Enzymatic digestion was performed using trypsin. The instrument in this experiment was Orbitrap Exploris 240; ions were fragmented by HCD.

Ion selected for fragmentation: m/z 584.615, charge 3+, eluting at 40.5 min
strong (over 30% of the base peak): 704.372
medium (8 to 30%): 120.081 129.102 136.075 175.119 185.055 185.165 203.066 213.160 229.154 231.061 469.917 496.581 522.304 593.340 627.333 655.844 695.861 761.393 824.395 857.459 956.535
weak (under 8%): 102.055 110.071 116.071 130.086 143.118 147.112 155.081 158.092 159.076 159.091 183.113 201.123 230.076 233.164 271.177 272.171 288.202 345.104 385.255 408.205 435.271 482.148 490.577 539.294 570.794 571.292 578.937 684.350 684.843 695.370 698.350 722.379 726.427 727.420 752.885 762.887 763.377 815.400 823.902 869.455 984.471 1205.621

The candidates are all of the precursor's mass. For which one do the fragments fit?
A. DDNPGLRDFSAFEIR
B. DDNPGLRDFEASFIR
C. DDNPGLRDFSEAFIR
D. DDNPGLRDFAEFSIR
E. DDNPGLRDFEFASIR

Answer: B

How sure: high, 99%
Interpreted peaks: [(102.055, "Imm-E"), (120.081, "Imm-F"), (155.081, "internal PG"), (158.092, "y1-NH3"), (159.076, "internal AS"), (175.119, "y1"), (203.066, "a2"), (230.076, "internal DN"), (231.061, "b2"), (271.177, "y2-NH3"), (288.202, "y2"), (345.104, "b3"), (435.271, "y3"), (469.917, "y12+++"), (482.148, "b5-NH3"), (522.304, "y4"), (539.294, "internal PGLRD"), (570.794, "y9++"), (571.292, "y9++ 13C"), (578.937, "p-NH3+++"), (593.340, "y5"), (627.333, "y10++"), (655.844, "y11++"), (695.370, "y12-H2O++"), (695.861, "y12-NH3++"), (704.372, "y12++"), (722.379, "y6"), (752.885, "y13-NH3++"), (761.393, "y13++"), (869.455, "y7"), (984.471, "y8")]